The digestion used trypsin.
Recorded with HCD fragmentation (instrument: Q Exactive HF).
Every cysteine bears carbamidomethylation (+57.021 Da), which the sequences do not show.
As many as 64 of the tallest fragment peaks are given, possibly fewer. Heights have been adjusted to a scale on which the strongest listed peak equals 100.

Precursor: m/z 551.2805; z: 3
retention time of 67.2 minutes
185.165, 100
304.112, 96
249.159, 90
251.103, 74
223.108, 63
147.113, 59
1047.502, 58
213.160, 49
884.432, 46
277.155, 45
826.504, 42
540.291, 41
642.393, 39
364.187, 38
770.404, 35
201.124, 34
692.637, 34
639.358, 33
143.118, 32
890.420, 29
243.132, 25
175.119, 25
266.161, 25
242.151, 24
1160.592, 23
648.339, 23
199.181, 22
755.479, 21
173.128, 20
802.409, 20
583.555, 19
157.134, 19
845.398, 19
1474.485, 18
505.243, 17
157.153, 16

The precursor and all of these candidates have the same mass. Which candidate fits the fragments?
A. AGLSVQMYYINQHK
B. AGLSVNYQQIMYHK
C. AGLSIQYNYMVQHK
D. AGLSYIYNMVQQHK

D, namely AGLSYIYNMVQQHK. In terms of matched b and y ions, the counts are 4 for A, 2 for B, 2 for C and 8 for D.

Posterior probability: 99%
Marked peaks:
* 147.113 = y(1)
* 242.151 = b(3)
* 266.161 = y(2)-H2O
* 364.187 = LSY internal
* 540.291 = y(4)
* 639.358 = y(5)
* 770.404 = y(6)
* 884.432 = y(7)
* 1047.502 = y(8)
* 1160.592 = y(9)